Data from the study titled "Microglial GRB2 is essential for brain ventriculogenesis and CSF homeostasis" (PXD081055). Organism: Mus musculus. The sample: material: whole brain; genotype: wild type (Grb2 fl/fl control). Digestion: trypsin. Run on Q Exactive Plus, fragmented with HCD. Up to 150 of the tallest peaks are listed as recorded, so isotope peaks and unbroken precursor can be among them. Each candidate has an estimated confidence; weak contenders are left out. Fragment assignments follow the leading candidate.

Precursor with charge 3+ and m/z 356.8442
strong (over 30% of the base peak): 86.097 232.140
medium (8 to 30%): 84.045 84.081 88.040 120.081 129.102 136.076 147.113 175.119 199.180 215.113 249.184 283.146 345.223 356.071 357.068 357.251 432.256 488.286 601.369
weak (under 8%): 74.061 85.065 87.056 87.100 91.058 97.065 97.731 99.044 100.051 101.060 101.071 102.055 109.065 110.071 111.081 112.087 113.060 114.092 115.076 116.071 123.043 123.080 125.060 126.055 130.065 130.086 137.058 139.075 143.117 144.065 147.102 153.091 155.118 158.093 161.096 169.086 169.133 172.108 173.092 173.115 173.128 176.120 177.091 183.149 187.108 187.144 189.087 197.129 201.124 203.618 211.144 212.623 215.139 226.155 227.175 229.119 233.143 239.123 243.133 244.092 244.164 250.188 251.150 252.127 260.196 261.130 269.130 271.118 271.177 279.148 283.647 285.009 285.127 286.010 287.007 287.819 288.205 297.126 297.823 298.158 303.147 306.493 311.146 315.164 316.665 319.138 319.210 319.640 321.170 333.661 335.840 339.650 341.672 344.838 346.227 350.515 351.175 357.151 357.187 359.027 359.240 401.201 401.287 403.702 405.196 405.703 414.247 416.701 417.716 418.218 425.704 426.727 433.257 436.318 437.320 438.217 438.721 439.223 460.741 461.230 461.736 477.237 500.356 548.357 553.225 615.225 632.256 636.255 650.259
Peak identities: none
Candidates, best first: none found
Precursor neutral mass: 1067.511 Da